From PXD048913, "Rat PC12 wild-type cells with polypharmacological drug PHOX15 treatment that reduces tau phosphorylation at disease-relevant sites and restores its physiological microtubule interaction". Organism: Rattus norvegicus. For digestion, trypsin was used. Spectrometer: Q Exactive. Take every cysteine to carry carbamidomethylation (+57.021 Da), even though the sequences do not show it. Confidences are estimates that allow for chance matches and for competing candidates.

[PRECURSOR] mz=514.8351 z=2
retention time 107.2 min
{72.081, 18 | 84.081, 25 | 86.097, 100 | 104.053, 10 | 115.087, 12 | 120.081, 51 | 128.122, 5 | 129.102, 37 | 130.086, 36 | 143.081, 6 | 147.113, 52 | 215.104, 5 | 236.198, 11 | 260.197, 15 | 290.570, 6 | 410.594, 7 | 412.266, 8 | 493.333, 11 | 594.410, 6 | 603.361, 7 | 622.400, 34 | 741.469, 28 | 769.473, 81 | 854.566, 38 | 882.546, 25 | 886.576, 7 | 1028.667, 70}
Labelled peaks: y1 (147.113), y2 (260.197), y7 (886.576), b1 (143.081), b3 (412.266), b5 (622.400), b6 (769.473), b7 (882.546), y1-H2O (129.102), y1-NH3 (130.086), a1 (115.087), a5 (594.410), imm(V) (72.081), imm(K-NH3) (84.081), imm(L/I) (86.097), imm(F) (120.081)
Putative peptide: (+43.01)-VIRPIFLK (0.40); (+43.01)-VIRPLFLK (0.40); other (0.20)
These differ only by I and L, which have the same mass.
Precursor neutral mass: 1027.656 Da